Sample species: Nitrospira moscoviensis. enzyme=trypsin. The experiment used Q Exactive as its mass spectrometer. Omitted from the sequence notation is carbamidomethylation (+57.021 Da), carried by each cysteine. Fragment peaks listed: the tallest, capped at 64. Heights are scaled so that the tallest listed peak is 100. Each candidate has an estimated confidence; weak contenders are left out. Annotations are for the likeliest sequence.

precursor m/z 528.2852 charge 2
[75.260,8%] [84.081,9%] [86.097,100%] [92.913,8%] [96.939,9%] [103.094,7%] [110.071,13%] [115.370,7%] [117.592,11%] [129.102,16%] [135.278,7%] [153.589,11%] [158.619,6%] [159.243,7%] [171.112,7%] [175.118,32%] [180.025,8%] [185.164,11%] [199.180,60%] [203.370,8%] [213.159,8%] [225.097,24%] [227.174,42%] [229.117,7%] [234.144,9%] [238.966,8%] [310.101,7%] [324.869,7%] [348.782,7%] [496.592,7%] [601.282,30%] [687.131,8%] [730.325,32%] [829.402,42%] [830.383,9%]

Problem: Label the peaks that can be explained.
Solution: y1 +R at 175.118 | y5 at 601.282 | y6 +E at 730.325 | y7 +V at 829.402 | b2 +LL at 227.174 | a2 at 199.180 | internal LV-CO at 185.164 | internal LV at 213.159 | internal SH at 225.097 | internal VE at 229.117 | imm(L/I) at 86.097 | imm(H) at 110.071

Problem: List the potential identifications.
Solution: LLVEAMSHR
Match confidence: firm, 99%
Runners-up: none

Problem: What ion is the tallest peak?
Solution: m/z 86.097 = imm(L/I); the immonium ion of leucine or isoleucine.

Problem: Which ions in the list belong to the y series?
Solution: y1, y5, y6 and y7.

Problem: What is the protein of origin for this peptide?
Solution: Epimerase family protein YfcH (NITMOv2_0139, A0A0K2G6U5), residues 99 to 107.

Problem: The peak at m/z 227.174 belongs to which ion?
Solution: The m/z 227.174 peak is b2, meaning the first 2 residues (LL), charge 1+.